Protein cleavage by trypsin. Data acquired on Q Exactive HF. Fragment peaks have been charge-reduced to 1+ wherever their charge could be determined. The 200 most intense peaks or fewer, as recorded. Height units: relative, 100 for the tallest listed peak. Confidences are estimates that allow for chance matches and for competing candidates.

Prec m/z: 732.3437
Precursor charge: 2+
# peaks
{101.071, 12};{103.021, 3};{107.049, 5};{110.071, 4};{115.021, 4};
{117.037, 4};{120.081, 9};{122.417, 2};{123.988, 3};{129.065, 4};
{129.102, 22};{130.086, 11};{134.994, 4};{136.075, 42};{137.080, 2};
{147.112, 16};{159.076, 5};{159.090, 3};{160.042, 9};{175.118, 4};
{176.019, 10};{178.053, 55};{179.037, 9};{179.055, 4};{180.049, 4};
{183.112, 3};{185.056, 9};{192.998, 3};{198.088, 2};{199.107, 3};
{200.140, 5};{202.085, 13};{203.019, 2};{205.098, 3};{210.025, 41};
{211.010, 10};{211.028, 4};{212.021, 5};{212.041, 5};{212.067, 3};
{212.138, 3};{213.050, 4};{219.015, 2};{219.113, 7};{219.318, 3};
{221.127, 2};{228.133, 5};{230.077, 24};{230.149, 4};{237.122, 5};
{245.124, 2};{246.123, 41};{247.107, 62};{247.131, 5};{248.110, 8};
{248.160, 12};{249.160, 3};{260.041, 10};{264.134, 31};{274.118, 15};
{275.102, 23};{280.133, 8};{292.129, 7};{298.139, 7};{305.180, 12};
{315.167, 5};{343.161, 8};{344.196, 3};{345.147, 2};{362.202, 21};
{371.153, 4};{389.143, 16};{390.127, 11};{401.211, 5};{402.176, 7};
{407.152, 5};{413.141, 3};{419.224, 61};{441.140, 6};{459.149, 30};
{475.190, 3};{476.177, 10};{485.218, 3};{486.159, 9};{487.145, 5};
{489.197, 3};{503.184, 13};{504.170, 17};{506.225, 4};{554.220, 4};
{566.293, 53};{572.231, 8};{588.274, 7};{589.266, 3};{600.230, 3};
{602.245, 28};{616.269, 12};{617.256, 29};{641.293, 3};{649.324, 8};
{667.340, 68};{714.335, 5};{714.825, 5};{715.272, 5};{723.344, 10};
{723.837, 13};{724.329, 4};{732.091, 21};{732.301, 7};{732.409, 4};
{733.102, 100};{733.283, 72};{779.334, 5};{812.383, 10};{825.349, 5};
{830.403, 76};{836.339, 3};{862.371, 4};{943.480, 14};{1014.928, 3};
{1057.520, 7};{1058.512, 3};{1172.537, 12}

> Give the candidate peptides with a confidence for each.
QYASSPYTFGGGTK [near certain]

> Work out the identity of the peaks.
  101.071 a1
  120.081 immonium F
  129.102 y1-H2O
  130.086 y1-NH3
  136.075 immonium Y
  137.080 immonium Y 13C
  147.112 y1
  159.076 int(AS)
  205.098 int(FG)
  230.149 y2-H2O
  248.160 y2
  249.160 y2 13C
  264.134 a2
  274.118 b2-H2O
  275.102 b2-NH3
  292.129 b2
  305.180 y3
  343.161 int(ASSP)
  362.202 y4
  401.211 y5-H2O
  419.224 y5
  566.293 y6
  616.269 b6-H2O
  617.256 b6-NH3
  649.324 y7-H2O
  667.340 y7
  779.334 b7-H2O
  812.383 y8-H2O
  830.403 y8

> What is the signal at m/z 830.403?
m/z 830.403 is assigned as y8, that is, the last 8 residues (YTFGGGTK), charge 1+.

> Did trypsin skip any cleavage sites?
Count: 0.

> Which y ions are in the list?
y1, y2, y3, y4, y5, y6, y7 and y8.